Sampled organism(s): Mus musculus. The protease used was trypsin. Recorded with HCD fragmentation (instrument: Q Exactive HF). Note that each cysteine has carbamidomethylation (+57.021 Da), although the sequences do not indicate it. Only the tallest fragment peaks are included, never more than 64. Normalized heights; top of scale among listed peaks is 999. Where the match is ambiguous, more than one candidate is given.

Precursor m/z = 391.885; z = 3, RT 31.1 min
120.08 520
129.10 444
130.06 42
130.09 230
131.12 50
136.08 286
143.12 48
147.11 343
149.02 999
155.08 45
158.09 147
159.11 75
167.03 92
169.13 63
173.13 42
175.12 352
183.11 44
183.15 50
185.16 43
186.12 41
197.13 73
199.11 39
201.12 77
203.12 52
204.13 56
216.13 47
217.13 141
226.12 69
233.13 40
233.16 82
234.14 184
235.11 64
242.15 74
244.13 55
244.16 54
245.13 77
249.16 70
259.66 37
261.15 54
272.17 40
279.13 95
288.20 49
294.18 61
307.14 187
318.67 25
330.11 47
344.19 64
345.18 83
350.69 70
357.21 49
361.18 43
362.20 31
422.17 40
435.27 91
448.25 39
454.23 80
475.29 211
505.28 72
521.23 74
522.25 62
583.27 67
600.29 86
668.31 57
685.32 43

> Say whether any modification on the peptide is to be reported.
Negative.

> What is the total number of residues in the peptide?
10 residues long.

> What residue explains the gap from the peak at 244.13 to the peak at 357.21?
Gap of 113.08 observed, consistent with residue mass 113.08 for leucine or isoleucine (L/I).

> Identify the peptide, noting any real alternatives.
KDLNEVLQSK, confident

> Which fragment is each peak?
129.10  y1-H2O
147.11  y1
130.09  y1-NH3
475.29  y4
234.14  y2
600.29  b5
345.18  y3-NH3
454.23  b4-NH3
226.12  b2-H2O
583.27  b5-NH3
344.19  y3-H2O
244.13  b2
357.21  b3
216.13  a2
362.20  y3

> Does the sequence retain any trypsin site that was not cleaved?
The chain stayed uncut after K1, which makes 1.

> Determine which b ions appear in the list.
b2, b3 and b5.